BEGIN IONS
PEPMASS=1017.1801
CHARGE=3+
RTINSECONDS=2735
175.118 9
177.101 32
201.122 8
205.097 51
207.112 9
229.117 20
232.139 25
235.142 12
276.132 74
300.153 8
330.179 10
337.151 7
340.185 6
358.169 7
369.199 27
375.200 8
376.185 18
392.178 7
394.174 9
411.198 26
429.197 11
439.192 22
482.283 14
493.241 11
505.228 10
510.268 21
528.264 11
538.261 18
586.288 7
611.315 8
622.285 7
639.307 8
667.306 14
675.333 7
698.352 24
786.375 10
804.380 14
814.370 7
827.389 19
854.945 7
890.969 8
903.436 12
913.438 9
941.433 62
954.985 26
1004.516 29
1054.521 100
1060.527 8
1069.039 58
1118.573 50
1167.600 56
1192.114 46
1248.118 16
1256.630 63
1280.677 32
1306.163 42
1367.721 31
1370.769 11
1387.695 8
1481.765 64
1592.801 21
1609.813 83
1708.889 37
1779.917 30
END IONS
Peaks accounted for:
175.118	y1
232.139	y2
369.199	y3
482.283	y4
611.315	y5
698.352	y6
827.389	y7
941.433	y8
1054.521	y9
1167.600	y10
1280.677	y11
1367.721	y12
1481.765	y13
1609.813	y14
1708.889	y15
854.945	y15(2+)
1779.917	y16
954.985	y17(2+)
1004.516	y18(2+)
1069.039	y19(2+)
1118.573	y20(2+)
1192.114	y21(2+)
1256.630	y22(2+)
1306.163	y23(2+)
1387.695	y24(2+)
205.097	b2
276.132	b3
439.192	b4
538.261	b5
667.306	b6
814.370	b7
913.438	b8
1592.801	y14-NH3
1060.527	y19-NH3(2+)
1248.118	y22-NH3(2+)
177.101	a2
411.198	a4
510.268	a5
639.307	a6
786.375	a7
201.122	internal SL
229.117	internal VE
300.153	internal VEA
376.185	internal VEF
392.178	internal YVE
429.197	internal EVEA
505.228	internal EFVE
Possible sequences:
1. GFAYVEFVEVEAVQNSLILNESELHGR (0.99)
Modifications: none
Theoretical neutral mass: 3048.5193 Da
Precursor mass error: -0.3 ppm
Bond coverage: 25 of 26
Precursor neutral mass: 3048.518 Da

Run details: Sample source (organism): Arabidopsis thaliana. Digestion was done with trypsin.